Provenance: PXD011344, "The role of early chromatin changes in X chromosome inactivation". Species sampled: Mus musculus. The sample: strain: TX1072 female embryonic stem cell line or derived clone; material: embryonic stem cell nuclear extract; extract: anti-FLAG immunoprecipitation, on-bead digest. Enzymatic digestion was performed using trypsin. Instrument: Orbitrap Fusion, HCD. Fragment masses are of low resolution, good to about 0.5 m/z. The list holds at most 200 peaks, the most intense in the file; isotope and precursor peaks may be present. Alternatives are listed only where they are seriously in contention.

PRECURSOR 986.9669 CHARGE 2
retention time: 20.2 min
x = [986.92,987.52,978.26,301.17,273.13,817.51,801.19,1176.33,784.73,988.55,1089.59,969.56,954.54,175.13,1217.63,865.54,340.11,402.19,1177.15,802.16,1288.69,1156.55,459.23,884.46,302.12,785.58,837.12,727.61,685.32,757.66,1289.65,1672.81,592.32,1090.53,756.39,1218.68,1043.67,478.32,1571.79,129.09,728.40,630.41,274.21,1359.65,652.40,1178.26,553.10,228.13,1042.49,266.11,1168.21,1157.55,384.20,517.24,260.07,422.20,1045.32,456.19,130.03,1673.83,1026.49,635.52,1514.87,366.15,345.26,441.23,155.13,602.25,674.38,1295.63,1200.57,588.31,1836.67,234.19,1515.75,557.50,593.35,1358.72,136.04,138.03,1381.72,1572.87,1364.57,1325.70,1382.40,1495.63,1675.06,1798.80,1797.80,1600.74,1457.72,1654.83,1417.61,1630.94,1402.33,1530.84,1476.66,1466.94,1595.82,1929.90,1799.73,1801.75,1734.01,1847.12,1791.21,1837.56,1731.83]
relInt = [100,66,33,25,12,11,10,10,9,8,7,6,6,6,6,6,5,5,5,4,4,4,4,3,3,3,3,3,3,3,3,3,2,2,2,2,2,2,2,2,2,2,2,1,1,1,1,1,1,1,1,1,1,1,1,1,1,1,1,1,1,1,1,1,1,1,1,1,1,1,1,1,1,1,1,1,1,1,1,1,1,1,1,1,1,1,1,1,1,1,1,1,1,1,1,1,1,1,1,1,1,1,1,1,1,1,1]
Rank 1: HYTGPEAQTGNPQNGFVR (secure, 99%)
PTMs: none | Error: +0.3 ppm | Matched intensity: 35% | Bond coverage: 12 of 17 | Source protein: Probable ATP-dependent RNA helicase DDX20 (Ddx20, Q9JJY4) | Position in protein: 616-633 | Organism: Mus musculus | Residues the ladder does not order: H1-Y2, P5-E6, T9-G10, P12-Q13, G15-F16
Fragment assignments:
136.04: Y immonium
175.13: y1
273.13: a2
274.21: y2
301.17: b2
384.20: b3-H2O
402.19: b3
441.23: b4-H2O
459.23: b4
478.32: y4
592.32: y5
593.35: y5+i
685.32: b6
756.39: b7
817.51: y7
837.12: y16^2
884.46: b8
978.26: prec-H2O^2
1042.49: b10
1089.59: y10
1090.53: y10+i
1156.55: b11
1157.55: b11+i
1200.57: y11-NH3
1217.63: y11
1218.68: y11+i
1288.69: y12
1289.65: y12+i
1364.57: b13-NH3
1381.72: b13
1514.87: y14
1515.75: y14+i
1571.79: y15
1572.87: y15+i
1654.83: y16-H2O
1672.81: y16
1673.83: y16+i